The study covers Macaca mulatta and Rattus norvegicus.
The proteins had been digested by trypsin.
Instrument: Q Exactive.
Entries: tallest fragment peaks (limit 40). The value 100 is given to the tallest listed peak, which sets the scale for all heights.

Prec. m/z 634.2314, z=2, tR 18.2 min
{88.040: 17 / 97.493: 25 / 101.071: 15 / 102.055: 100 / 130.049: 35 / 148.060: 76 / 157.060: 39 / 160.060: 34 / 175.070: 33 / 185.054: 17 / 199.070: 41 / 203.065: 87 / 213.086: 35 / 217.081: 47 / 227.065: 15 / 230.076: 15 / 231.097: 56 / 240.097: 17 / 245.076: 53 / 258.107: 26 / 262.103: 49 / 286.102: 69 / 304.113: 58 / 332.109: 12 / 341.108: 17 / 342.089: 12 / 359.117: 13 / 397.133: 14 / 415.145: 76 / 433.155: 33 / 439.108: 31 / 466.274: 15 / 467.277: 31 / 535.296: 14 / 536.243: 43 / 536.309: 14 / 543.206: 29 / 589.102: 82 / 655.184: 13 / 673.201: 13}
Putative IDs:
1. SDTEQSEDNNE - very high, 99%
Elemental formula: C46H70N14O28 | Explained intensity: 71% | Backbone bonds with an ion: 5 of 10 | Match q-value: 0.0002 | Source protein: Ankyrin-2 isoform 2 (ANK2, I2CXZ5) | Protein positions: 1862-1872 | Order not shown by the fragments: S1-D2, Q5-N9
Fragment ions: y1 (148.060); y2 (262.103); b2 (203.065); b3 (304.113); b4 (433.155); y1-H2O (130.049); y2-NH3 (245.076); y3-NH3 (359.117); b2-H2O (185.054); b3-H2O (286.102); b4-H2O (415.145); b5-H2O (543.206); a2 (175.070); int. DT-H2O (199.070); int. TE-H2O (213.086); int. DT (217.081); int. DN (230.076); int. TE (231.097); int. EQ-H2O (240.097); int. EQ (258.107); int. SED (332.109); Imm-D (88.040); Imm-Q (101.071); Imm-E (102.055)